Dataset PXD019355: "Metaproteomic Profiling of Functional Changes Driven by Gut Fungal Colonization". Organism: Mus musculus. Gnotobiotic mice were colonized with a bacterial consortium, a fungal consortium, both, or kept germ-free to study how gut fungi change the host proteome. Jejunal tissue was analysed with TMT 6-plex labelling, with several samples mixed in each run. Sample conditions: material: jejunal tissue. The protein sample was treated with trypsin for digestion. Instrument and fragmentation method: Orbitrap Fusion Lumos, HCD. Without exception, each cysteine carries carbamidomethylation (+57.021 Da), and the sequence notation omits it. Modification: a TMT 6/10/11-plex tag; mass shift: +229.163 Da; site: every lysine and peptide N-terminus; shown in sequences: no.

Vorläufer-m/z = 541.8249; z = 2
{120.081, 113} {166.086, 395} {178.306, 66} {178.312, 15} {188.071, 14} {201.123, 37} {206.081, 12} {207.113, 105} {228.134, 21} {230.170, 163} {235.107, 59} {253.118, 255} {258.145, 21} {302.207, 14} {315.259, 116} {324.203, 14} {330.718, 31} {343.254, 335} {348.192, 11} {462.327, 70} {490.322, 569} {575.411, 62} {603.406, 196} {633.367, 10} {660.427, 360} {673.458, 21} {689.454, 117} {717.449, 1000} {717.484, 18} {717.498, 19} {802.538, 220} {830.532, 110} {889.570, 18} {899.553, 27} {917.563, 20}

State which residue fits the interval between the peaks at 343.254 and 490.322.
For a gap of 147.068, the match is phenylalanine (F), with residue mass 147.068.

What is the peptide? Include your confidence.
  LFIGGLSF, high, 99%

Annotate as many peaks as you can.
b5	717.449
b2	490.322
y1	166.086
b4	660.427
b1	343.254
y2	253.118
a6	802.538
b3	603.406
intact tag	230.170
a5	689.454
a1	315.259
Imm-F	120.081
b6	830.532
a2	462.327
a3	575.411
y2-H2O	235.107
internal-LS	201.123
b7-H2O	899.553
internal-IGG	228.134
internal-GLS	258.145
b7	917.563
a7	889.570
y3-H2O	348.192

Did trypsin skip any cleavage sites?
Missed sites: 0.

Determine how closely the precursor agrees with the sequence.
The theoretical m/z is 541.8260, which gives an error of -2.1 ppm.